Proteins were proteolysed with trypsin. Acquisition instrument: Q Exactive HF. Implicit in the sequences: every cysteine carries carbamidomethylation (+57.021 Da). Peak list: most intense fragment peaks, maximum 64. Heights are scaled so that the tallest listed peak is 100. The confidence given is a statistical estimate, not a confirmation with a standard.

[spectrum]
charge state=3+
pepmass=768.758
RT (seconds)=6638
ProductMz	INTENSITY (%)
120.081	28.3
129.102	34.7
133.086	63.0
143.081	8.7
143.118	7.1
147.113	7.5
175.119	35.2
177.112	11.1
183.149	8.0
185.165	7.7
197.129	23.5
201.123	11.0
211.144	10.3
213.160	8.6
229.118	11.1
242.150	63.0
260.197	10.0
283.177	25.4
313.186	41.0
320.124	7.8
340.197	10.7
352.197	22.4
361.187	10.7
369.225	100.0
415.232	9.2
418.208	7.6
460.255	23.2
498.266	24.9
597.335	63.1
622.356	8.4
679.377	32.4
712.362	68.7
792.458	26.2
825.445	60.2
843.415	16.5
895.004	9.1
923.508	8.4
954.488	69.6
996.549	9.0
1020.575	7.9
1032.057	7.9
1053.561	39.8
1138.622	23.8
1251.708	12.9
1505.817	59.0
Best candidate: AAVAFGPGKPLEIVEIDVEPPR
Est. probability: 0.99
Runners-up: n/a
Chemical formula: C106H170N26O31; Calculated mass: 2303.2525 Da; Intensity explained: 75%; Cleavages seen: 14 of 21; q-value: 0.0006; Neutral mass: 2303.252 Da; Stretches of unproven order: G6-K9, P10-E12
What each peak is: {"imm(F)": 120.081, "b2": 143.081, "y1": 175.119, "internal-PL-CO": 183.149, "internal-IV-CO": 185.165, "internal-VE-CO": 201.123, "internal-PL": 211.144, "internal-IV": 213.160, "internal-VE": 229.118, "b3": 242.150, "internal-PGK": 283.177, "b4": 313.186, "internal-GPGK": 340.197, "y3-NH3": 352.197, "y3": 369.225, "b5": 460.255, "y4": 498.266, "y5": 597.335, "internal-PGKPLE": 622.356, "y6": 712.362, "y7": 825.445, "b18-H2O++": 895.004, "y8": 954.488, "y18++": 996.549, "y19++": 1032.057, "y9": 1053.561, "b12": 1138.622, "b13": 1251.708, "y13": 1505.817}